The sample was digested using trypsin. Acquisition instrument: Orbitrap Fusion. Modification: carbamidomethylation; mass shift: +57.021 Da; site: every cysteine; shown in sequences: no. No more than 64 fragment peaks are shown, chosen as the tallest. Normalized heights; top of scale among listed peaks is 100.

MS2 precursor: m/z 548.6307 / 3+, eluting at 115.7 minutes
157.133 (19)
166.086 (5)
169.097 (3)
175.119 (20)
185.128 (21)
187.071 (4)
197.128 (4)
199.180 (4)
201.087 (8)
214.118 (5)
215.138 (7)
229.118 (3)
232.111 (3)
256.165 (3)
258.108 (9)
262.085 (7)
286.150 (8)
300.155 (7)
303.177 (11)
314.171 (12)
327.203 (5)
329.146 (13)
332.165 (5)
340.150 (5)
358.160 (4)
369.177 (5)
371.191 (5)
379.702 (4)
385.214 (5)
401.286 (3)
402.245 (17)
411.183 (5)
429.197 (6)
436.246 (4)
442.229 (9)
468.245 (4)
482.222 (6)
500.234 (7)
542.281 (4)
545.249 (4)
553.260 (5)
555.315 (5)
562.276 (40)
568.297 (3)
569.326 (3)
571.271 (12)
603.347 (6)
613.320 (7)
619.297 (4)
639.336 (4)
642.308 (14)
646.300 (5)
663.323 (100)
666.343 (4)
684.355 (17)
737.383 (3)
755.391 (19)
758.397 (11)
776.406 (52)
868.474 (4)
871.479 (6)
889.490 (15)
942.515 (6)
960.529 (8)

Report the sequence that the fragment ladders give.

Charge 3+ and m/z 548.6307 put the neutral mass of the precursor at 1642.870 Da.

Beginning at water plus a proton (19.018), read the y ions from the C-terminus:
y1 175.119: +156.101 = R
y2 303.177: +128.058 = Q
y3 402.245: +99.068 = V
y4 562.276: +160.031 = C(+57.02)
y5 663.323: +101.047 = T
y6 776.406: +113.083 = L/I
y7 889.490: +113.084 = L/I
y8 960.529: +71.039 = A
Subtracting the last y ion from MH+: 683.35 = a stretch that the mass alone does not identify

b ions, from the N-terminus, starting at a proton (1.007):
b2 185.128: +184.121 = a gap (could be A + L/I, in either order)
b3 314.171: +129.043 = E
b5 542.281: +228.110 = a gap (could be D + L/I, or E + V, or M + P, in either order)
b6 613.320: +71.039 = A
b7 684.355: +71.035 = A
b8 755.391: +71.036 = A
b9 868.474: +113.083 = L/I

So far the sequence reads <184.121>E<228.110>AAALLTCVQR, with masses in place of the unread parts. L is written for L/I.

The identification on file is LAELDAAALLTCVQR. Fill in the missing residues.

LA accounts for the 184.121 gap (calc. 184.121).
LD accounts for the 228.110 gap (calc. 228.111).
The whole peptide comes to 1642.871 Da, against 1642.870 measured.

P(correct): 0.99
What each peak is: y1 +R (175.119), y2 +Q (303.177), y3 +V (402.245), y4 +C (562.276), y5 +T (663.323), y5^2 (332.165), y6 +L (776.406), y7 +L (889.490), y8 +A (960.529), b2 +LA (185.128), b3 +E (314.171), b5 +LD (542.281), b6 +A (613.320), b7 +A (684.355), b8 +A (755.391), b9 +L (868.474), y2-NH3 (286.150), y4-NH3 (545.249), y5-NH3 (646.300), y6-H2O (758.397), y6-H2O^2 (379.702), y7-H2O (871.479), y7-H2O^2 (436.246), y8-H2O (942.515), b7-H2O (666.343), b8-H2O (737.383), a2 (157.133), internal DA (187.071), internal LT-H2O (197.128), internal AE (201.087), internal AAA (214.118), internal LT (215.138), internal LD (229.118), internal AAL (256.165), internal DAA (258.108), internal TC (262.085), internal LDA (300.155), internal AAAL (327.203), internal DAAA (329.146), internal ELD-H2O (340.150), internal ELD (358.160), internal LDAA (371.191), internal AELD (429.197)